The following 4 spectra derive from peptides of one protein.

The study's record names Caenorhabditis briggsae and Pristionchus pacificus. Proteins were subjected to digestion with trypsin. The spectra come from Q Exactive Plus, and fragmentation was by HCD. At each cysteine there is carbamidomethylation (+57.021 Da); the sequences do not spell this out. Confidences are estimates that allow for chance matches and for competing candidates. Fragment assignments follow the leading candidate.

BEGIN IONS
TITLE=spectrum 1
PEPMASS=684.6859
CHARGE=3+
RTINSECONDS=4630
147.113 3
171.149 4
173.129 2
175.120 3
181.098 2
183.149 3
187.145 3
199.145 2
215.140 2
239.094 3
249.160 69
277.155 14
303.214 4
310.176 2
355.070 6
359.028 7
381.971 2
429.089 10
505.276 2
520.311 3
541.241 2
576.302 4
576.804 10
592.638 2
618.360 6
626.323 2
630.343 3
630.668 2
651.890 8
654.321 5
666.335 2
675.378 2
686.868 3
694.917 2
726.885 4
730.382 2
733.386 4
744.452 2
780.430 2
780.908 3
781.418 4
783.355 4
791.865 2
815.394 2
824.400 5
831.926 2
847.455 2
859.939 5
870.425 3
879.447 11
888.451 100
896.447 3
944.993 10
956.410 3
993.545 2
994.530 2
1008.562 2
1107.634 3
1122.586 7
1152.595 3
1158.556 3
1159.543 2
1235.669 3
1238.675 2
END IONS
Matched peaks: 147.113: y1, 303.214: y2, 505.276: y4, 618.360: y5, 733.386: y6, 993.545: y8, 1122.586: y9, 1235.669: y10, 686.868: y11++, 730.382: y12++, 780.908: y13++, 859.939: y15++, 888.451: y16++, 592.638: y16+++, 944.993: y17++, 277.155: b2, 879.447: y16-H2O++, 249.160: a2
Matches: {"YIGGTTSHIEIFDLSDRK": "firm, 99%"}

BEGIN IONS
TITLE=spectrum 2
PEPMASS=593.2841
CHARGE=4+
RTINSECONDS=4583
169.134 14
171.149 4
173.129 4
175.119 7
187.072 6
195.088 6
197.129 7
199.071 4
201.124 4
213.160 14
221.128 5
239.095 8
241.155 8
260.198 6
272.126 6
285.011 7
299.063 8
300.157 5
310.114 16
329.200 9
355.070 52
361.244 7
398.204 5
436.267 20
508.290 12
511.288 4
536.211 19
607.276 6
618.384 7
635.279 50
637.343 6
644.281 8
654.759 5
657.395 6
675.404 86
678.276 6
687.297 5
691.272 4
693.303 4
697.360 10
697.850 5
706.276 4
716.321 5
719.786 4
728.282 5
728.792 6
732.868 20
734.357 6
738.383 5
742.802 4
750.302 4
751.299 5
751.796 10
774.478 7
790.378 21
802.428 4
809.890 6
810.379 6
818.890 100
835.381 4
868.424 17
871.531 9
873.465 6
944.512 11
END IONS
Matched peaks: 175.119: y1, 508.290: y4, 738.383: y6, 732.868: y12++, 790.378: y13++, 818.890: y14++, 868.424: y15++, 195.088: b2, 310.114: b3, 536.211: b5, 635.279: b6, 734.357: b7, 809.890: y14-H2O++, 810.379: y14-NH3++, 187.072: int. DA, 272.126: int. VGD
Matches: {"GHDPEVVGDAERPSWTESVFR": "firm, 99%"}

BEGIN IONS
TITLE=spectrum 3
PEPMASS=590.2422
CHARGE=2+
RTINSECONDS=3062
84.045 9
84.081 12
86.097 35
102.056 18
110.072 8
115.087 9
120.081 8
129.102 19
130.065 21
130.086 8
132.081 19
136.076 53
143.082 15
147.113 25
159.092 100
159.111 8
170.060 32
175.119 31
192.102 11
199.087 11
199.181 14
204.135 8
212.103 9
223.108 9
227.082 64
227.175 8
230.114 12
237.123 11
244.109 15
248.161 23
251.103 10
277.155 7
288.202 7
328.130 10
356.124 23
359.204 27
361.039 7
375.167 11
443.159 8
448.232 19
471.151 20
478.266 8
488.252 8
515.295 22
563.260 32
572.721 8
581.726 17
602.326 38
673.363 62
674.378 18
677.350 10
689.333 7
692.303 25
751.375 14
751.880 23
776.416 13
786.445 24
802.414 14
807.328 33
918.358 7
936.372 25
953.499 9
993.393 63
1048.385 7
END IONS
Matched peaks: 175.119: y1, 288.202: y2, 448.232: y3, 563.260: y4, 692.303: y5, 807.328: y6, 936.372: y7, 993.393: y8, 244.109: b2, 918.358: y7-H2O, 581.726: precursor-NH3++, 84.045: immonium E-H2O, 86.097: immonium L/I, 102.056: immonium E, 159.092: immonium W
Matches: {"WGEDEDCLR": "firm, 99%"}

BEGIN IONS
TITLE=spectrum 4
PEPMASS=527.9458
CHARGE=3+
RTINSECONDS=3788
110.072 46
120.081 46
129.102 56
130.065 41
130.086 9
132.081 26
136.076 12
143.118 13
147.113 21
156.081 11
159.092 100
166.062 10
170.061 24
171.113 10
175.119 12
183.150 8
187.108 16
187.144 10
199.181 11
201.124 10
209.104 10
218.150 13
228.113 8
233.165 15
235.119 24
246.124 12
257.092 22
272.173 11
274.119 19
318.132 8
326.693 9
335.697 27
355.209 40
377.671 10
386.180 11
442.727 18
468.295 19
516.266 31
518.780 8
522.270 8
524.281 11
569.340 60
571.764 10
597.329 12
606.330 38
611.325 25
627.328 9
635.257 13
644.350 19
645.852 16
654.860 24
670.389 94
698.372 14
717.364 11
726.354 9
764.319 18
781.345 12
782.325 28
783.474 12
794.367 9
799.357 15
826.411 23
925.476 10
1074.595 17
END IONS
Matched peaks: 147.113: y1, 218.150: y2, 355.209: y3, 468.295: y4, 569.340: y5, 670.389: y6, 335.697: y6++, 783.474: y7, 1074.595: y10, 606.330: y11++, 654.860: y12++, 698.372: y13++, 274.119: b2, 799.357: b7, 129.102: y1-H2O, 130.086: y1-NH3, 201.124: y2-NH3, 326.693: y6-H2O++, 597.329: y11-H2O++, 645.852: y12-H2O++, 781.345: b7-H2O, 246.124: a2, 522.270: precursor-NH3+++, 209.104: int. HA, 235.119: int. PH, 110.072: immonium H, 120.081: immonium F, 159.092: immonium W
Matches: {"WSPHGSFLTTIHAK": "firm, 99%"}

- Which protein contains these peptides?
  Eukaryotic translation initiation factor 3 subunit B (WBGene00112199, A0A2A6B5R1, Pristionchus pacificus).

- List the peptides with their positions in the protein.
  GHDPEVVGDAERPSWTESVFR (190-210), WSPHGSFLTTIHAK (211-224), WGEDEDCLR (267-275), YIGGTTSHIEIFDLSDRK (434-451).

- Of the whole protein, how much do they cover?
  62 of the 974 residues, or 6%.